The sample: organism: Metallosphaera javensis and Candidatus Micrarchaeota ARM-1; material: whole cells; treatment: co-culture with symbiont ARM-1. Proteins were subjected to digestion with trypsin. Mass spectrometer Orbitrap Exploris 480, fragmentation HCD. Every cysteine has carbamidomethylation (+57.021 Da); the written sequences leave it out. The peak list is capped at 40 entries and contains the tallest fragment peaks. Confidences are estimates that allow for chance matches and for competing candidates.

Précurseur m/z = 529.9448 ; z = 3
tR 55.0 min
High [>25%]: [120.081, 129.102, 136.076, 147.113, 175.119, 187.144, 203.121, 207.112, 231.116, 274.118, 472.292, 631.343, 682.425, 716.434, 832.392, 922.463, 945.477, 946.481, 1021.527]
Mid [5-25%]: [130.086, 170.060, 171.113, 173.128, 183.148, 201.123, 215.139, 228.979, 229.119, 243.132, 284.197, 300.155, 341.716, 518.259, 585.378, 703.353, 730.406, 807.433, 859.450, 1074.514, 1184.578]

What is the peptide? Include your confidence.
TLDALEIEHDIYR (prob. 0.90)

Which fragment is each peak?
175.119 -> y1, 703.353 -> y5, 832.392 -> y6, 945.477 -> y7, 1074.514 -> y8, 215.139 -> b2, 187.144 -> a2, 300.155 -> internal-LDA, 136.076 -> immonium Y

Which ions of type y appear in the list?
y1, y5, y6, y7 and y8.